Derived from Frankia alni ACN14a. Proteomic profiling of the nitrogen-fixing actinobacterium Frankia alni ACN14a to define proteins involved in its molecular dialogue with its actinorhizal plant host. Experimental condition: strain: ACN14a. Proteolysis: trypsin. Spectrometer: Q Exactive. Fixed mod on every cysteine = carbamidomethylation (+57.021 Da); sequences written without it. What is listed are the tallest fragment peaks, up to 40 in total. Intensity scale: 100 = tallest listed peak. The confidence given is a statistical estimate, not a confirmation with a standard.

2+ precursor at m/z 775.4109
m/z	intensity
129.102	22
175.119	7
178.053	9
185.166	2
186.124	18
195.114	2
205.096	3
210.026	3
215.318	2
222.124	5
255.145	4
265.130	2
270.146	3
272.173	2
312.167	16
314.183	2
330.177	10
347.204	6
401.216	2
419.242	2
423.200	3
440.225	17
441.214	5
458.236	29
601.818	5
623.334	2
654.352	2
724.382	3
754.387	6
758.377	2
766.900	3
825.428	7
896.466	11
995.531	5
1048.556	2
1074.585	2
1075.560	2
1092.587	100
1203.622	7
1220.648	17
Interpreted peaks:
  175.119 y1
  623.334 y5
  724.382 y6
  825.428 y7
  896.466 y8
  995.531 y9
  1092.587 y10
  1220.648 y11
  330.177 b4
  458.236 b5
  654.352 b7
  1074.585 y10-H2O
  1075.560 y10-NH3
  1203.622 y11-NH3
  601.818 y11-H2O++
  312.167 b4-H2O
  440.225 b5-H2O
  441.214 b5-NH3
  766.900 parent-NH3++
  186.124 internal GK
  314.183 internal GKQ
  401.216 internal SGKQ
Interpretation: GSGKQPVATTMAFVR, near certain, 99%
Modified residues: none
Elemental formula: C67H112N20O20S
Calculated monoisotopic mass: 1548.8082 Da
Mass error: -0.6 ppm
Explained intensity: 77%
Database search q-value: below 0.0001
Protein match: Pyruvate dehydrogenase E1 component (aceE, Q0RFQ0)
Position in protein: 508-522
Taxon: Frankia alni
Measured neutral mass: 1548.807 Da
Residues whose order the peaks leave open: G1-K4, M11-V14